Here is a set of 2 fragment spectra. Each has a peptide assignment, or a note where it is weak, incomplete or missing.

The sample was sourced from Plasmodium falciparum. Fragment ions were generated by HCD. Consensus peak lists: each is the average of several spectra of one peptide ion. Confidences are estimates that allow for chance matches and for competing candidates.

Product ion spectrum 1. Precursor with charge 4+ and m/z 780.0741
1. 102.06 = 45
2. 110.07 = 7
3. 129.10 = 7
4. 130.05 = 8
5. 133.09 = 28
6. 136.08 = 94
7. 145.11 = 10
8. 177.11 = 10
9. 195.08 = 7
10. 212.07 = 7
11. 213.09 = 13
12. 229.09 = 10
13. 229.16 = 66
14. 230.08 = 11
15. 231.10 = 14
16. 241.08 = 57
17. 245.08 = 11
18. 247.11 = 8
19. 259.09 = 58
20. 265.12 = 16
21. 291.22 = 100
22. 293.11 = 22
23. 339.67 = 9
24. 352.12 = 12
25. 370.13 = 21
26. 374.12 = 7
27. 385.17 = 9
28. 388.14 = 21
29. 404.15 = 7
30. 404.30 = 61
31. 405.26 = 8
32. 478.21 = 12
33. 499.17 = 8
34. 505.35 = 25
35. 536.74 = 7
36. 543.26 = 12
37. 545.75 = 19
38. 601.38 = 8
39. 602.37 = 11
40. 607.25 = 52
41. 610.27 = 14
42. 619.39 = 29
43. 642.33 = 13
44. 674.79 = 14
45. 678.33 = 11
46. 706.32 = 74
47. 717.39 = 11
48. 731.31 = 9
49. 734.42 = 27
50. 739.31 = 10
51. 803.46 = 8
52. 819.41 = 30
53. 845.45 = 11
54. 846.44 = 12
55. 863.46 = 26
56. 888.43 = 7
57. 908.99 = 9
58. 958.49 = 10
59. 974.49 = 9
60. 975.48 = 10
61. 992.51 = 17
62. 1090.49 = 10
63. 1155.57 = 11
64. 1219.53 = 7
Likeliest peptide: [+144.1021]-EGM[+15.9949]EVLS[+79.9663]SDEEEEEEYEEDNTLK[+144.1021] (0.55); alternatively [+144.1021]-EGM[+15.9949]EVLSS[+79.9663]DEEEEEEYEEDNTLK[+144.1021] (0.45)
What each peak is, taking the likeliest candidate: 291.22 is y1; 136.08 is immonium Y; 706.32 is b5; 404.30 is y2; 259.09 is internal EE; 241.08 is internal EE-H2O; 607.25 is b4; 102.06 is immonium E; 819.41 is b6; 619.39 is y4; 734.42 is y5; 863.46 is y6; 505.35 is y3; 293.11 is internal EY; 388.14 is internal EEE; 370.13 is internal EEE-H2O; 992.51 is y7; 265.12 is internal EY-CO; 231.10 is internal EE-CO; 642.33 is b5-CH4SO; 478.21 is b3; 543.26 is b4-CH4SO; 846.44 is y6-NH3; 678.33 is a5; 717.39 is y5-NH3; 245.08 is internal DE; 845.45 is y6-H2O; 602.37 is y4-NH3; 1155.57 is y8; 230.08 is internal DN; 145.11 is whole tag; 1090.49 is b9-H3PO4; 975.48 is y7-H2O iso1; 974.49 is y7-H2O; 601.38 is y4-H2O; 1219.53 is b10-H3PO4; 888.43 is b7-H3PO4; 374.12 is internal DEE

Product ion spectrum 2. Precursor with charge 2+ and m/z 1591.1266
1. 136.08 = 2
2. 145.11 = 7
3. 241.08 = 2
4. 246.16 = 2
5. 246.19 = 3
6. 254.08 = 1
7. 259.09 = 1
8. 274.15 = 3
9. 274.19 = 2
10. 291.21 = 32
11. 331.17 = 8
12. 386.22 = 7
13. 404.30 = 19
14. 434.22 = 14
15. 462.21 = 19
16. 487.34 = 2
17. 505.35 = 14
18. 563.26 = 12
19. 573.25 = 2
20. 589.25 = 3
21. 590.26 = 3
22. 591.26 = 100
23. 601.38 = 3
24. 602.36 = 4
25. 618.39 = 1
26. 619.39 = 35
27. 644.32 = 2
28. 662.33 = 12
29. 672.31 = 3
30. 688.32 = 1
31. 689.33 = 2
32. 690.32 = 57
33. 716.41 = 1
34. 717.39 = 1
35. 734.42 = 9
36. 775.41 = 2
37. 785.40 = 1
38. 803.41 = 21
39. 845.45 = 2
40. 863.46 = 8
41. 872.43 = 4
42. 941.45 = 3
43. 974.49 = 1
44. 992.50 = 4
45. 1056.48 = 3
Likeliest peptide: [+144.1021]-EGMEVLS[+79.9663]S[+79.9663]DEEEEEEYEEDNTLK[+144.1021] (0.80); alternatively [+144.1021]-EGMEVLS[+79.9663]SDEEEEEEY[+79.9663]EEDNTLK[+144.1021] (0.10); alternatively [+144.1021]-EGMEVLSS[+79.9663]DEEEEEEY[+79.9663]EEDNTLK[+144.1021] (0.05)
What each peak is, taking the likeliest candidate: 591.26 is b4; 690.32 is b5; 619.39 is y4; 291.21 is y1; 803.41 is b6; 404.30 is y2; 462.21 is b3; 434.22 is a3; 505.35 is y3; 563.26 is a4; 662.33 is a5; 734.42 is y5; 331.17 is b2; 863.46 is y6; 145.11 is whole tag; 602.36 is y4-NH3; 872.43 is b7-H3PO4; 992.50 is y7; 601.38 is y4-H2O; 672.31 is b5-H2O; 274.15 is b1; 573.25 is b4-H2O; 241.08 is internal EE-H2O; 246.16 is a1; 775.41 is a6; 845.45 is y6-H2O; 487.34 is y3-H2O; 274.19 is y1-NH3; 136.08 is immonium Y; 717.39 is y5-NH3; 785.40 is b6-H2O; 716.41 is y5-H2O; 259.09 is internal EE; 974.49 is y7-H2O